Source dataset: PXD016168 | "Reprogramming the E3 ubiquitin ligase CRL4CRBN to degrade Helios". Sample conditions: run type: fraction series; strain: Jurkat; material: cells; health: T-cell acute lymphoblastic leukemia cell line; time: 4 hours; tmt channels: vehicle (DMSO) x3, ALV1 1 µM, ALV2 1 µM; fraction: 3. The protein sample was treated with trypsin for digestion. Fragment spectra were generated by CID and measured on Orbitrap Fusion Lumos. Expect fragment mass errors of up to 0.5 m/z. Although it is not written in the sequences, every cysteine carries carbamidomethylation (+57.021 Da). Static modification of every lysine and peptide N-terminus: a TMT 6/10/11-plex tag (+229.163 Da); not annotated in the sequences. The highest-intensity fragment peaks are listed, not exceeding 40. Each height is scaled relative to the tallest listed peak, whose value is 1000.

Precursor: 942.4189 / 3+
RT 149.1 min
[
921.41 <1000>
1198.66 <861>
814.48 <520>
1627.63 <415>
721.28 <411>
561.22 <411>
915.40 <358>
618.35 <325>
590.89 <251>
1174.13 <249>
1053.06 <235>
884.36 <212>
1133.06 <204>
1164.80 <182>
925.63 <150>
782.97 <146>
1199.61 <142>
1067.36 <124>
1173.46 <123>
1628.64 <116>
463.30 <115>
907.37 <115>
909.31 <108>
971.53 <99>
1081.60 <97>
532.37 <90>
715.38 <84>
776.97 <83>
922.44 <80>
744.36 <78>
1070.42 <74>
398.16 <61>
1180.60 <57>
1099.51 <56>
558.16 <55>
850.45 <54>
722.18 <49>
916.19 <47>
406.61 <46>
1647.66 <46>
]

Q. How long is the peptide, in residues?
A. Length: 21 residues.

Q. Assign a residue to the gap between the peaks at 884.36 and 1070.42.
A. Difference 186.06, in line with tryptophan (W) (residue mass 186.08).

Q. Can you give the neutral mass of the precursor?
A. 2824.235 Da. Working: subtract the proton mass 1.00728 from the m/z, then multiply by 3.

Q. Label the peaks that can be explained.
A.
y4 561.22
y5 721.28
y6 884.36
y7 1070.42
y12 1627.63
y12++ 814.48
y14++ 907.37
b3 618.35
b4 715.38
b6 925.63
b6++ 463.30
b8 1099.51
b9 1198.66
b15++ 971.53
b16++ 1053.06
b17++ 1133.06
b8-H2O 1081.60
b9-H2O 1180.60
y5 isotope 722.18
y12 isotope 1628.64

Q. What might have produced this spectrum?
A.
#1 CLDPPLSSVPSEDEWYCPECR: 99%